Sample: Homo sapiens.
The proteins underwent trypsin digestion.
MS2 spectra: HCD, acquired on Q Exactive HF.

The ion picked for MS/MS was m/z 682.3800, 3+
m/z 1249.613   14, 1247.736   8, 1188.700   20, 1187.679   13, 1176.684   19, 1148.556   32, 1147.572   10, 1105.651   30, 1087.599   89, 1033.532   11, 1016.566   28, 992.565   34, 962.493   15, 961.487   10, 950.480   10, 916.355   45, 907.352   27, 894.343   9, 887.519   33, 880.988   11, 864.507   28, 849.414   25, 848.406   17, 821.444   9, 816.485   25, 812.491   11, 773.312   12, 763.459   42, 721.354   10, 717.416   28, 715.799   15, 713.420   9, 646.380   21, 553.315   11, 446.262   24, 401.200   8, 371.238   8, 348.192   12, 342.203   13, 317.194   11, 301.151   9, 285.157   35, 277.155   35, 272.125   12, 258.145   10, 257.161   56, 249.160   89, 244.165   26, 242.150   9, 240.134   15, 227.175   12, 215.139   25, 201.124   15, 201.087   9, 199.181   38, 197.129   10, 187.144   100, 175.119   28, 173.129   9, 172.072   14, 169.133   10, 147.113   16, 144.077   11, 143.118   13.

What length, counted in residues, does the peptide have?
19 residues in total.

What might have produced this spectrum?
[Carbamidomethyl]-NLINATNAALQTPLHVAAR
Match probability: 85%
Competing matches: none of these, 15%

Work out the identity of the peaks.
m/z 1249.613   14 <?>, 1247.736   8 <?>, 1188.700   20 <?>, 1187.679   13 <?>, 1176.684   19 <y(11)>, 1148.556   32 <?>, 1147.572   10 <?>, 1105.651   30 <y(10)>, 1087.599   89 <?>, 1033.532   11 <?>, 1016.566   28 <?>, 992.565   34 <y(9)>, 962.493   15 <?>, 961.487   10 <?>, 950.480   10 <?>, 916.355   45 <?>, 907.352   27 <?>, 894.343   9 <?>, 887.519   33 <?>, 880.988   11 <y(17)++>, 864.507   28 <y(8)>, 849.414   25 <?>, 848.406   17 <?>, 821.444   9 <?>, 816.485   25 <?>, 812.491   11 <?>, 773.312   12 <?>, 763.459   42 <y(7)>, 721.354   10 <?>, 717.416   28 <?>, 715.799   15 <?>, 713.420   9 <?>, 646.380   21 <?>, 553.315   11 <?>, 446.262   24 <?>, 401.200   8 <?>, 371.238   8 <?>, 348.192   12 <?>, 342.203   13 <?>, 317.194   11 <y(3)>, 301.151   9 <?>, 285.157   35 <b(2)>, 277.155   35 <?>, 272.125   12 <?>, 258.145   10 <?>, 257.161   56 <a(2)>, 249.160   89 <?>, 244.165   26 <?>, 242.150   9 <int. VAA>, 240.134   15 <?>, 227.175   12 <?>, 215.139   25 <?>, 201.124   15 <?>, 201.087   9 <?>, 199.181   38 <?>, 197.129   10 <?>, 187.144   100 <?>, 175.119   28 <y(1)>, 173.129   9 <?>, 172.072   14 <b(1)>, 169.133   10 <?>, 147.113   16 <?>, 144.077   11 <a(1)>, 143.118   13 <?>.

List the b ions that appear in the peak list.
b1 and b2.

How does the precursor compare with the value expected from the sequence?
The calculated value is m/z 682.3799, and the resulting error is +0.2 ppm.

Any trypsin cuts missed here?
No site was missed.

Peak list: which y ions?
y1, y3, y7, y8, y9, y10, y11 and y17.